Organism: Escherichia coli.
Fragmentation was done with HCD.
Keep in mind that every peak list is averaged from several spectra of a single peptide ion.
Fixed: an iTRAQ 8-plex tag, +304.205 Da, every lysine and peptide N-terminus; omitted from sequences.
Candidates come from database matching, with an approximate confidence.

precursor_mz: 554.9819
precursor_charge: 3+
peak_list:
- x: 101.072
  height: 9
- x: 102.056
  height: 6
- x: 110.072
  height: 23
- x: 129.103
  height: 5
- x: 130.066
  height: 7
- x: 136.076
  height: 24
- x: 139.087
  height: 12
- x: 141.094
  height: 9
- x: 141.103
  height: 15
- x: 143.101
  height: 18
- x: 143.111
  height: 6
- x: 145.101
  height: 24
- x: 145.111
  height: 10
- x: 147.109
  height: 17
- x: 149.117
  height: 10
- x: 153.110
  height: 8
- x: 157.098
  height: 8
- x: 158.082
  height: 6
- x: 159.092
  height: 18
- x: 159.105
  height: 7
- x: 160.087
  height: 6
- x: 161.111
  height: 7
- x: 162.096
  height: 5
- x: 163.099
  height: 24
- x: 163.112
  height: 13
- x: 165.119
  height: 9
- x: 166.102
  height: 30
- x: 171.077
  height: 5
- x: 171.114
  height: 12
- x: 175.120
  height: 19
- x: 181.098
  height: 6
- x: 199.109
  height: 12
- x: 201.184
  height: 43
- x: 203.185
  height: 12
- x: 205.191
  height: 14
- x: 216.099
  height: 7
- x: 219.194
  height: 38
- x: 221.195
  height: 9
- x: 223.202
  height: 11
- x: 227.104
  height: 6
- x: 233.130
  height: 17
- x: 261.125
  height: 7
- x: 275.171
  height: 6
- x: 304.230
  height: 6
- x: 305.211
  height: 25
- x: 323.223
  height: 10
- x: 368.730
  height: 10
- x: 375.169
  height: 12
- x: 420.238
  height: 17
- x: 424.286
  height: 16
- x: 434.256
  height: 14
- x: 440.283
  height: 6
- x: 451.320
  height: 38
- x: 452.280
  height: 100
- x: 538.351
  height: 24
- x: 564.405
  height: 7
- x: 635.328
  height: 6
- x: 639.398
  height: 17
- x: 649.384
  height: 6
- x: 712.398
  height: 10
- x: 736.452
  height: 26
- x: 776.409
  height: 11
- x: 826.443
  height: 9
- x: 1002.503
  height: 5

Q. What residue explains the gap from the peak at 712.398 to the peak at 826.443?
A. Measured gap 114.045 versus residue mass 114.043: a match to asparagine (N).

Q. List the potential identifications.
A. FPYNTPTSK
Estimated probability: 99%

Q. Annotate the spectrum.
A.
136.076,Y immonium
305.211,cleaved tag
368.730,y4(2+)
375.169,internal PYN
424.286,a1
451.320,y1
452.280,b1
538.351,y2
639.398,y3
712.398,b3
736.452,y4
826.443,b4

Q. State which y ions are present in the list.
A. y1, y2, y3 and y4.

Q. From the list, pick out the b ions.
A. b1, b3 and b4.

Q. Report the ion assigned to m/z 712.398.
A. The identity of the m/z 712.398 peak is b3: the first 3 residues (FPY), charge 1+.

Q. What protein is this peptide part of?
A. Asparagine synthetase B [glutamine-hydrolyzing] (asnB, P22106), residues 485 to 493.